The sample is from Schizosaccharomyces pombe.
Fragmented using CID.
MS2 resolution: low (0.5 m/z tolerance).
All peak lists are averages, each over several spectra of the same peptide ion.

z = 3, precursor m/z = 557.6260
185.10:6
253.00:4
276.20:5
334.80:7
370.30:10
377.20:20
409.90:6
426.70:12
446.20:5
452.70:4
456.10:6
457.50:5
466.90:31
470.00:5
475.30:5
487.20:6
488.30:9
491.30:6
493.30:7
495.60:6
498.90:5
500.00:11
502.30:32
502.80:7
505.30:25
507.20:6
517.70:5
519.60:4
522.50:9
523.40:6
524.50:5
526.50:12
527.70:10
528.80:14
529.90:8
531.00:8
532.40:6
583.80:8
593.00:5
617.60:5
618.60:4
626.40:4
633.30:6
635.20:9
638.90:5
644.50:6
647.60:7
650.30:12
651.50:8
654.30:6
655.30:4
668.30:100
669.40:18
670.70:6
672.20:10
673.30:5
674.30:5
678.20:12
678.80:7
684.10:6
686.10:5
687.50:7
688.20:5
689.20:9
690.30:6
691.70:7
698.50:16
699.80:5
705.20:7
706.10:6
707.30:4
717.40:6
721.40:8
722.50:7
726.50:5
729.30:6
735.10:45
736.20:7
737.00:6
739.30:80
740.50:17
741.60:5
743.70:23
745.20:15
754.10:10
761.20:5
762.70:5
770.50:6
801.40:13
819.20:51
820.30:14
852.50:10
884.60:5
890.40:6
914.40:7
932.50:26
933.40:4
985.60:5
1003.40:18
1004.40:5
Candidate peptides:
1. LALSASEFLAYQTEK	secure
Mods: none | Monoisotopic mass: 1669.8563 Da | Matched intensity: 56% | Bonds covered: 8 of 14 | Protein's organism: Schizosaccharomyces pombe | Stretches of unproven order: L1-A2, L3-E7, E14-K15
Annotated peaks:
m/z 185.10: b2
m/z 276.20: y2
m/z 370.30: y6^2+
m/z 377.20: y3
m/z 426.70: y7^2+
m/z 466.90: b9^2+
m/z 502.30: b10^2+
m/z 505.30: y4
m/z 650.30: y5-H2O
m/z 668.30: y5
m/z 669.40: y5 13C
m/z 672.20: b7
m/z 673.30: b7 13C
m/z 698.50: b13^2+
m/z 721.40: y6-H2O
m/z 735.10: y13-H2O^2+
m/z 739.30: y6
m/z 743.70: y13^2+
m/z 754.10: b14-H2O^2+
m/z 801.40: b8-H2O
m/z 819.20: b8
m/z 820.30: b8 13C
m/z 852.50: y7
m/z 932.50: b9
m/z 933.40: b9 13C
m/z 1003.40: b10
m/z 1004.40: b10 13C